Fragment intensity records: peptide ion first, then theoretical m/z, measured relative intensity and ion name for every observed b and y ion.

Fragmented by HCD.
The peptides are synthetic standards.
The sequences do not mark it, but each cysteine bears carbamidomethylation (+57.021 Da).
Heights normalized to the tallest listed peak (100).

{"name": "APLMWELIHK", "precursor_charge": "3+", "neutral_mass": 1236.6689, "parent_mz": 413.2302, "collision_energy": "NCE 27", "peak_mz": [147.1128, 169.0972, 199.1315, 255.6736, 282.1812, 284.1717, 320.1949, 397.2558, 413.2345, 478.7548, 510.3398, 535.2968, 583.8232, 599.3010, 639.3824, 728.3436, 825.4617, 956.5023, 1069.5863], "I": [21, 37, 7, 30, 21, 98, 2, 77, 44, 53, 91, 47, 67, 14, 60, 12, 100, 58, 12], "ion": ["y_1", "b_2", "y_3++", "y_4++", "b_3", "y_2", "y_5++", "y_3", "y_6++", "y_7++", "y_4", "y_8++", "y_9++", "b_5", "y_5", "b_6", "y_6", "y_7", "y_8"]}

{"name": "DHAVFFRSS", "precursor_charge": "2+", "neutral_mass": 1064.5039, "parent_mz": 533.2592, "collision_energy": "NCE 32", "peak_mz": [106.0499, 193.0819, 253.0931, 324.1302, 349.1830, 423.1987, 437.2219, 475.7458, 480.7379, 496.2514, 570.2671, 643.3198, 742.3882, 813.4254], "I": [5, 2, 100, 43, 3, 9, 2, 15, 3, 10, 3, 42, 60, 99], "ion": ["y_1", "y_2", "b_2", "b_3", "y_3", "b_4", "b_7++", "y_8++", "b_8++", "y_4", "b_5", "y_5", "y_6", "y_7"]}

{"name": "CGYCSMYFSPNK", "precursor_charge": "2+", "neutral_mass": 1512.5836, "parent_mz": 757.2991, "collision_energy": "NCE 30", "peak_mz": [147.1128, 218.0594, 261.1557, 358.2085, 381.1227, 445.2405, 541.1534, 592.3090, 755.3723, 886.4128, 973.4448, 1133.4755, 1296.5387, 1353.5602], "I": [6, 71, 17, 100, 83, 84, 7, 30, 39, 29, 84, 78, 9, 9], "ion": ["y_1", "b_2", "y_2", "y_3", "b_3", "y_4", "b_4", "y_5", "y_6", "y_7", "y_8", "y_9", "y_10", "y_11"]}

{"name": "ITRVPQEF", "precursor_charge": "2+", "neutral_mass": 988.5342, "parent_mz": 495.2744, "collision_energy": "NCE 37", "peak_mz": [166.0863, 215.1390, 235.6579, 284.1843, 295.1288, 348.2136, 371.2401, 423.1874, 470.3085, 520.2402, 567.3613, 695.4199, 775.4097, 824.4625, 876.4574], "I": [100, 15, 7, 18, 2, 6, 69, 3, 58, 8, 6, 85, 19, 38, 45], "ion": ["y_1", "b_2", "b_4++", "b_5++", "y_2", "b_6++", "b_3", "y_3", "b_4", "y_4", "b_5", "b_6", "y_6", "b_7", "y_7"]}

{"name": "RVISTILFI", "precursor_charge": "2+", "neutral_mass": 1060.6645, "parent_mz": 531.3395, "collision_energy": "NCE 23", "peak_mz": [132.1019, 279.1703, 335.7159, 369.2609, 392.2544, 465.7922, 557.3406, 670.4246, 783.5087, 930.5771], "I": [8, 42, 6, 1, 29, 12, 3, 34, 100, 21], "ion": ["y_1", "y_2", "b_6++", "b_3", "y_3", "b_8++", "b_5", "b_6", "b_7", "b_8"]}

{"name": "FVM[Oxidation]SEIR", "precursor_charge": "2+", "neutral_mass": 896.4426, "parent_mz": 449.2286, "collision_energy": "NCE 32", "peak_mz": [175.1190, 247.1441, 288.2030, 326.1602, 375.6944, 394.1795, 417.2456, 504.2776, 651.3130, 750.3815], "I": [13, 21, 35, 5, 8, 4, 9, 60, 100, 16], "ion": ["y_1", "b_2", "y_2", "y_5++", "y_6++", "b_3", "y_3", "y_4", "y_5", "y_6"]}

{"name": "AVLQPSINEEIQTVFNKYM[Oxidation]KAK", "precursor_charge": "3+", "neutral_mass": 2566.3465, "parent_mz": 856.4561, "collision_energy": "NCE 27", "peak_mz": [171.1128, 284.1969, 346.2449, 412.2554, 656.3436, 808.4293, 872.9506, 898.4815, 929.9720, 986.5140, 1030.0300, 1038.0441, 1045.5499, 1078.5564, 1142.5857, 1144.6183, 1199.1278, 1245.6660, 1373.7246], "I": [19, 17, 1, 7, 1, 1, 1, 2, 6, 2, 4, 2, 3, 100, 4, 1, 4, 1, 1], "ion": ["b_2", "b_3", "y_3", "b_4", "y_5", "y_13++", "y_14++", "y_7", "y_15++", "y_16++", "y_17++", "b_18++", "y_8", "y_18++", "y_19++", "y_9", "y_20++", "y_10", "y_11"]}

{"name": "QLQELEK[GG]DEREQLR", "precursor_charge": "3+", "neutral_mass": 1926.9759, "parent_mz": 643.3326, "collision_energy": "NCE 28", "peak_mz": [175.1190, 242.1499, 351.2063, 370.2085, 415.7276, 473.2411, 499.2511, 545.3042, 594.3100, 658.8313, 701.4053, 715.3734, 779.8947, 830.4479, 843.9239, 900.4659], "I": [7, 15, 4, 4, 56, 10, 2, 2, 34, 68, 2, 77, 93, 3, 100, 13], "ion": ["y_1", "b_2", "y_5++", "b_3", "y_6++", "y_7++", "b_4", "y_4", "y_8++", "y_9++", "y_5", "y_10++", "y_11++", "y_6", "y_12++", "y_13++"]}